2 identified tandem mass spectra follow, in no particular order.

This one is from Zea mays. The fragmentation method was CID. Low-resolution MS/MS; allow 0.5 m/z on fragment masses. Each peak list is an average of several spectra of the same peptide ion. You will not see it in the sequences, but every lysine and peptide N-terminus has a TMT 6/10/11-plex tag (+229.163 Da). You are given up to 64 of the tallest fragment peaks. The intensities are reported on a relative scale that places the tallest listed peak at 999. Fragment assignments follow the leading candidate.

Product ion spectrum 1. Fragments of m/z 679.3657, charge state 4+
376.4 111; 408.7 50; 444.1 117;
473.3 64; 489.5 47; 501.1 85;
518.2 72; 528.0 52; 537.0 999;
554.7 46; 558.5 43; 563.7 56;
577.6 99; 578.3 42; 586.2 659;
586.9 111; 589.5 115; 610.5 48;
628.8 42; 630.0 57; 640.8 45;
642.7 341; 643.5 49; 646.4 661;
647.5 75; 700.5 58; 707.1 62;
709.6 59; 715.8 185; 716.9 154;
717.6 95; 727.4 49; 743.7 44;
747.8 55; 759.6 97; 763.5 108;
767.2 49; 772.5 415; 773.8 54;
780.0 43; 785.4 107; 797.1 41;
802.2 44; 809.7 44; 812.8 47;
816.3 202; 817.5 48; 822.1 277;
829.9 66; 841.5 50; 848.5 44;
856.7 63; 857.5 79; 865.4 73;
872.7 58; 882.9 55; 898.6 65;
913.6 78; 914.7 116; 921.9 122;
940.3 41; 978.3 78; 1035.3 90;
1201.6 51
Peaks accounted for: 518.2 is y4; 589.5 is y5 +A; 646.4 is y6 +G; 759.6 is y7 +L; 872.7 is y8 +L; 630.0 is y12^2; 715.8 is y14^2 +DG; 822.1 is y16^2 +VL; 857.5 is y17^2 +A; 914.7 is y18^2 +N; 717.6 is b5; 816.3 is b6 +V; 537.0 is b9^2 +ANA; 921.9 is b17^2; 1035.3 is b19^2 +LL; 473.3 is a3; 586.2 is y11^2 or b10^2; 763.5 is b14-H2O^2 or y15-H2O^2; 772.5 is y15^2 or b14^2; 647.5 is y6+i; 817.5 is b6+i
Hits:
1. AEATDVANAVLDGSDAILLGAETLR (confidence 99%)
Share of listed intensity explained: 61%

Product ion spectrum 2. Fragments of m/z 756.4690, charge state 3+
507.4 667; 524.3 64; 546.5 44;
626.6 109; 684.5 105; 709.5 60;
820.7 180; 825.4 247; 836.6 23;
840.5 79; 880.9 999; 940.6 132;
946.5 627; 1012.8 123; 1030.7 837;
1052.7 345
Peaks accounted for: 507.4 is y2 +MK; 820.7 is y5 +SLL; 1030.7 is y7 +PL; 626.6 is b4; 1052.7 is b10; 880.9 is b17^2; 946.5 is b18^2 +M; 1012.8 is y7-H2O; 684.5 is y11-H2O^2; 546.5 is b11-H2O^2
Hits:
1. VAILGAAGGIGQPLSLLMK (confidence 90%)
Share of listed intensity explained: 87%